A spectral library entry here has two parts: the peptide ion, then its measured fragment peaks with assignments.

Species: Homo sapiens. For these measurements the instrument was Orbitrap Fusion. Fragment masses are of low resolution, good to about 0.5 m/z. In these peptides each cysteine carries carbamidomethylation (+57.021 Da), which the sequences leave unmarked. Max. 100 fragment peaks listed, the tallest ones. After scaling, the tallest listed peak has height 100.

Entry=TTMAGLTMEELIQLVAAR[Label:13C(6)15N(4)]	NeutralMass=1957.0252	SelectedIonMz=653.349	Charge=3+
157.06:11
159.10:8
167.06:6 [y1-H2O+]
175.06:16 [a2+]
185.10:38 [y1+]
197.08:4
199.16:8
201.08:6
203.07:16 [b2+]
205.11:6
213.23:8
214.16:6
215.11:8
233.06:6
238.11:6 [y2-H2O+]
242.09:15
243.03:6
256.13:16 [y2+]
259.04:8
260.06:7
261.03:7
272.15:6
309.13:9 [y3-H2O+]
316.10:13 [b3-H2O+]
324.16:5
325.23:22
326.18:5
327.19:42 [y3+]
328.17:6
334.10:7 [b3+]
341.17:4
343.17:7
344.12:4
355.17:6
362.05:5
372.12:5
373.11:5
390.11:7
405.18:4 [b4+]
408.24:4 [y4-H2O+]
425.29:4
426.27:62 [y4+]
427.22:15 [y4+ M+1]
444.17:4 [b5-H2O+]
456.19:6
474.19:7
491.14:9
538.30:4
539.30:66 [y5+]
540.32:21 [y5+ M+1]
541.26:5
547.28:5 [a6+]
557.24:9 [b6-H2O+]
558.32:5
575.18:8 [b6+]
576.22:6
586.32:5
604.23:5
640.23:7
649.35:10 [y6-H2O+]
650.31:19 [y6-NH3+]
651.34:6 [y6-NH3+ M+1]
658.28:11 [b7-H2O+]
659.25:5 [b7-H2O+ M+1]
661.25:4
666.38:6
667.39:100 [y6+]
668.37:36 [y6+ M+1]
669.37:7
676.27:8 [b7+]
745.34:5
771.31:4
780.44:55 [y7+]
781.43:25 [y7+ M+1]
782.44:6
789.31:6 [b8-H2O+]
790.24:5
845.34:6
893.49:20 [y8+]
894.54:9 [y8+ M+1]
895.66:4
901.46:4
918.34:5 [b9-H2O+]
936.34:7 [b9+]
976.42:4
1022.55:17 [y9+]
1023.50:12 [y9+ M+1]
1029.32:5
1047.37:10 [b10-H2O+]
1048.32:7 [b10-H2O+ M+1]
1065.34:14 [b10+]
1066.31:7 [b10+ M+1]
1151.57:13 [y10+]
1152.53:10 [y10+ M+1]
1160.47:5 [b11-H2O+]
1178.43:4 [b11+]
1282.63:6 [y11+]
1283.56:4 [y11+ M+1]
1383.62:4 [y12+]
1384.65:4 [y12+ M+1]
Est. probability: 0.99

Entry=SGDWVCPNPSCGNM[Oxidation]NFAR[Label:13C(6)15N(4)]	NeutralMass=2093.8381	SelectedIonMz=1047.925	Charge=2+
159.01:49 [immonium W]
160.04:6
185.14:15 [y1+]
212.07:14
213.11:7
226.08:6
256.07:11 [y2+]
258.12:19
259.06:7
260.09:22 [b3+]
272.16:8
274.08:6
284.13:7
286.10:8
302.12:8
314.11:11
315.17:6
329.14:7
341.13:6
355.21:7
359.08:10
372.15:19
400.18:6
401.20:11
402.21:8
403.21:6 [y3+]
418.18:24 [a4+]
419.12:6
420.15:10
428.15:10 [b4-H2O+]
446.12:34 [b4+]
447.11:11 [b4+ M+1]
471.27:6
472.16:6
499.17:11 [y4-H2O+]
500.18:11 [y4-NH3+]
501.10:8
517.21:20 [y4+]
518.24:7 [y4+ M+1]
527.27:10 [b5-H2O+]
528.26:6
545.22:22 [b5+]
546.15:11
559.09:6
590.37:14 [y10++]
597.30:9
606.34:7
677.27:8 [a6+]
678.24:7
682.73:7
683.41:6
687.15:12 [b6-H2O+]
688.18:9
695.67:18 [y12++]
696.45:24
705.24:11 [b6+]
743.78:8
771.38:9
775.87:20 [y13++]
776.97:7
778.26:7 [y6+]
835.34:13 [y7+]
865.68:7
931.38:9
984.49:9
995.36:13 [y8+]
996.37:6
1018.42:9
1030.55:9
1039.42:6
1082.36:7
1097.48:9
1098.56:6
1115.44:51
1116.40:30
1117.46:10
1162.44:6 [y10-NH3+]
1179.49:57 [y10+]
1180.48:33 [y10+ M+1]
1181.45:9
1229.49:9
1293.46:9 [y11+]
1294.51:6 [y11+ M+1]
1309.49:7
1326.52:100
1327.49:74
1328.54:23
1373.56:7 [y12-NH3+]
1389.88:6
1390.54:69 [y12+]
1391.54:51 [y12+ M+1]
1392.52:21
1469.57:8
1475.76:6
1486.55:39
1487.54:32
1488.57:16
1550.52:32 [y13+]
1551.52:25 [y13+ M+1]
1552.43:13
Est. probability: 0.99

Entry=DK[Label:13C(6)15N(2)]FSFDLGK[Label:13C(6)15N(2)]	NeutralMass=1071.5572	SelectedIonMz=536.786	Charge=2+
110.04:7
120.09:27 [immonium F]
129.09:7
130.09:3
136.06:11
137.09:100 [y1-H2O+]
142.99:3
147.10:4
155.05:15 [y1+]
157.08:4
159.01:3
173.11:3
175.06:11
185.13:7
187.12:11
192.10:7
194.12:7 [y2-H2O+]
197.09:4
200.11:6
201.04:9
205.09:3
206.16:3
207.15:5
211.23:3
212.12:29 [y2+]
213.11:4
215.16:5
216.05:5
217.05:20
219.08:6
230.11:3
233.09:5
234.12:29 [b2-H2O+]
235.07:16
237.08:3
252.08:14 [b2+]
253.09:3
256.12:3
263.04:6
266.11:3
274.21:3
294.14:3
312.19:6
324.25:3
325.21:32 [y3+]
326.15:5
350.06:15
351.08:4
352.16:3
353.15:4
363.03:3
364.15:5
369.18:6
371.24:4 [a3+]
381.17:8 [b3-H2O+]
382.21:4
399.16:12 [b3+]
435.18:3
440.31:10 [y4+]
441.18:3 [y4+ M+1]
452.13:3
463.11:4
470.18:3
475.18:4
479.23:6
484.28:4
492.14:6
497.25:12
498.26:5
516.23:9
517.25:4
528.63:9
582.24:11
583.17:4
587.26:11 [y5+]
588.23:3 [y5+ M+1]
589.28:3
610.32:3
622.30:3
631.30:4
632.35:5
639.21:6
643.19:3
674.33:31 [y6+]
675.33:11 [y6+ M+1]
710.24:3
716.32:3
730.36:8 [b6-H2O+]
731.29:3
734.32:5
748.28:4 [b6+]
758.24:3
786.33:5
803.29:3
821.36:37 [y7+]
822.36:22 [y7+ M+1]
825.28:6
826.28:4
858.38:4
871.38:3
Est. probability: 0.99

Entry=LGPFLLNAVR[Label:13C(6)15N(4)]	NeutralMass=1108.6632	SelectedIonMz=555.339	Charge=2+
110.12:4
120.09:15 [immonium F]
124.10:3
127.01:7
129.05:12
130.09:3
154.95:8
157.06:5
158.06:3
159.03:3
167.13:3 [y1-H2O+]
169.12:57
171.05:5 [b2+]
173.04:5
175.05:3
185.09:22 [y1+]
186.08:3
187.06:7
197.14:3
199.18:6
201.03:5
214.12:3
215.11:3
217.10:75
218.09:4
227.16:3
228.10:3
233.11:3
235.13:5
242.14:4
243.99:4
245.09:29
246.04:3
247.06:6
258.08:4
268.15:4 [b3+]
272.04:4
274.07:6
276.19:6
280.14:3
284.16:8 [y2+]
285.11:4
298.18:4
299.12:4
300.18:2
302.10:8
317.13:3
345.12:3
355.20:9 [y3+]
357.22:4
358.17:8
360.12:23
369.22:9
370.19:3
385.17:5
387.19:7 [a4+]
391.26:2
398.41:3
415.21:4 [b4+]
416.21:3
431.19:3
440.26:3
468.23:3
469.24:17 [y4+]
470.42:23 [y8++]
481.19:4
482.28:13
483.30:3
489.98:2
498.31:3
500.29:3
536.28:3
569.26:3
577.20:4
581.33:3
582.34:46 [y5+]
583.31:8 [y5+ M+1]
595.44:9
651.54:6
652.44:62
694.44:5
695.42:47 [y6+]
696.43:16 [y6+ M+1]
750.52:3
751.53:35
752.49:2
796.41:3
811.37:10
812.27:4
842.50:33 [y7+]
843.49:13 [y7+ M+1]
848.48:2
865.46:5
866.48:100
867.50:8
939.54:10 [y8+]
940.45:4 [y8+ M+1]
996.50:14 [y9+]
997.51:28
1086.45:3
Est. probability: 0.99